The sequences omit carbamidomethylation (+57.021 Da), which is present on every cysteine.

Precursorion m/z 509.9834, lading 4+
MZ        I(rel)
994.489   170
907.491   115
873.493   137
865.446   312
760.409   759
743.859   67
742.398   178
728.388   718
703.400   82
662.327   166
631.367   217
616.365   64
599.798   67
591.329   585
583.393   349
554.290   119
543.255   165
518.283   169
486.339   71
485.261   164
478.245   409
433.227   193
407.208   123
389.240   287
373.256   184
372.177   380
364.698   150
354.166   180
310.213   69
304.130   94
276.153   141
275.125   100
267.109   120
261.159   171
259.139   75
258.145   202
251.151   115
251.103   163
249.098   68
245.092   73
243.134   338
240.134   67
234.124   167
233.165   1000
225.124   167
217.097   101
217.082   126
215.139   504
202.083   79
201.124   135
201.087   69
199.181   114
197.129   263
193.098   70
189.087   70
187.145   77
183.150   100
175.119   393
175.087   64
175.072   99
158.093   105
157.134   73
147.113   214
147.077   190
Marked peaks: 175.119 (y1 +R) | 407.208 (y3 +MT) | 478.245 (y4 +A) | 591.329 (y5 +L) | 728.388 (y6 +H) | 364.698 (y6 2+) | 865.446 (y7 +H) | 433.227 (y7 2+) | 994.489 (y8 +E) | 554.290 (y9 2+ +L) | 662.327 (y11 2+ +SE) | 743.859 (y12 2+ +Y) | 175.072 (b2 +SS) | 158.093 (y1-NH3) | 259.139 (y2-NH3) | 147.077 (a2) | 354.166 (int. ELE-H2O) | 372.177 (int. ELE)
Match: SSNFDYSELEHHLAMTR
How sure: 99%
Modifications: none
Elemental formula: C87H129N25O30S
Theoretical neutral mass: 2035.9058 Da
Mass error: -0.6 ppm
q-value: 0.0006
Neutral mass: 2035.904 Da
Termini: one end was not made by the enzyme

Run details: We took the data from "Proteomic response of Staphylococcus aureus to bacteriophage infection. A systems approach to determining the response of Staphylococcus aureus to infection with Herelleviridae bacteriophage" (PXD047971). Sample species: Staphylococcus aureus. The sample: strain: SA191REV (sequence type 239); material: cells; medium: LB. Proteins were proteolysed with trypsin. The mass spectrometer was Q Exactive HF.